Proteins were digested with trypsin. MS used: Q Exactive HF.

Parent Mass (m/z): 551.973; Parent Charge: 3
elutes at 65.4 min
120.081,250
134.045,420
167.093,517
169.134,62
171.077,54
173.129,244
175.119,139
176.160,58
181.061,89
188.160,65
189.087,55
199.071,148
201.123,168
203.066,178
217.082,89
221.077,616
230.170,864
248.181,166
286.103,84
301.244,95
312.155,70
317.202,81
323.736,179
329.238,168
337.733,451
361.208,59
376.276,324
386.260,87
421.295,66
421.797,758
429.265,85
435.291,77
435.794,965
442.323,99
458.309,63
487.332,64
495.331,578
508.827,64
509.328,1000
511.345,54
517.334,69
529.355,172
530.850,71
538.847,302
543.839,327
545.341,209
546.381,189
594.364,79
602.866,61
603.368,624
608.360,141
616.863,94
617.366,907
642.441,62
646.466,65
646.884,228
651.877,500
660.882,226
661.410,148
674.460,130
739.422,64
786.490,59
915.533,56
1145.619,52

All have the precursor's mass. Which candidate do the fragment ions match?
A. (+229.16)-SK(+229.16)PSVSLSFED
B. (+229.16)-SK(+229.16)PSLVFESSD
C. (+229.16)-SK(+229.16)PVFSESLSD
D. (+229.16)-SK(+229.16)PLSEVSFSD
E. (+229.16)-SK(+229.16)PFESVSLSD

C, (+229.16)-SK(+229.16)PVFSESLSD. Matched b and y ions per candidate: 5 for A, 6 for B, 10 for C, 6 for D and 8 for E.

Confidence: very high
Fragment annotation:
  120.081 immonium F
  134.045 y1
  173.129 int SL-28
  189.087 int SE-28
  199.071 int SE-18
  201.123 int SL
  203.066 y2-18
  217.082 int SE
  221.077 y2
  230.170 cleaved tag
  317.202 b1
  337.733 b2^2
  386.260 b3^2
  435.794 b4^2
  509.328 b5^2
  543.839 b6-18^2
  608.360 b7-18^2
  617.366 b7^2
  646.466 a2
  651.877 b8-18^2
  660.882 b8^2
  674.460 b2